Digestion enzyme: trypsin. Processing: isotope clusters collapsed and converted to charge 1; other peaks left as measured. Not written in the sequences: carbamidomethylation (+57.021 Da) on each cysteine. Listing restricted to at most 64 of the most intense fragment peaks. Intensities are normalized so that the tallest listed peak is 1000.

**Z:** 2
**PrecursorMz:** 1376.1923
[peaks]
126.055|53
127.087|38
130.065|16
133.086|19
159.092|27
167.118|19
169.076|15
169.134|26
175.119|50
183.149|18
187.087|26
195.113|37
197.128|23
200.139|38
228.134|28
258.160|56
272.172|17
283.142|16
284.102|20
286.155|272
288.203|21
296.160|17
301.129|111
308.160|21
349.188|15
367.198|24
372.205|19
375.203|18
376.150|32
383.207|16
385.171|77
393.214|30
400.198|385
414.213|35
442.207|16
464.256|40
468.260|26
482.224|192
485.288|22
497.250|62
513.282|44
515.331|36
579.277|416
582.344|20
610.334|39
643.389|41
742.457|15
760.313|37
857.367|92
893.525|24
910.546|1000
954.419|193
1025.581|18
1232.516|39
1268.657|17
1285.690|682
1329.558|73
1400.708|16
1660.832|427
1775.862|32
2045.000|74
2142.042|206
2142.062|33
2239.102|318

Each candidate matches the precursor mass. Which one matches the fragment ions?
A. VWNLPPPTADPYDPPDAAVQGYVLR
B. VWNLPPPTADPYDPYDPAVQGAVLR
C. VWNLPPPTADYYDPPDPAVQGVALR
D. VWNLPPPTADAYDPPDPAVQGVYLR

B = VWNLPPPTADPYDPYDPAVQGAVLR. Match counts for b and y ions: 13 for A, 18 for B, 16 for C and 11 for D.

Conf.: very strong
Annotated peaks: 175.12 (y1) | 288.20 (y2) | 515.33 (y5) | 643.39 (y6) | 742.46 (y7) | 910.55 (y9) | 1025.58 (y10) | 1285.69 (y12) | 1400.71 (y13) | 1660.83 (y15) | 1775.86 (y16) | 2045.00 (y19) | 2142.04 (y20) | 2239.10 (y21) | 286.16 (b2) | 400.20 (b3) | 513.28 (b4) | 610.33 (b5) | 893.53 (y9-NH3) | 1268.66 (y12-NH3) | 258.16 (a2) | 372.21 (a3) | 485.29 (a4) | 582.34 (a5) | 167.12 (int(PP-CO)) | 195.11 (int(PP)) | 200.14 (int(NL-CO)) | 228.13 (int(NL)) | 296.16 (int(PPT)) | 301.13 (int(WN)) | 367.20 (int(PPTA)) | 376.15 (int(DPY)) | 385.17 (int(PTAD)) | 393.21 (int(PPPT)) | 414.21 (int(WNL)) | 482.22 (int(PPTAD)) | 579.28 (int(PPPTAD)) | 159.09 (W immonium)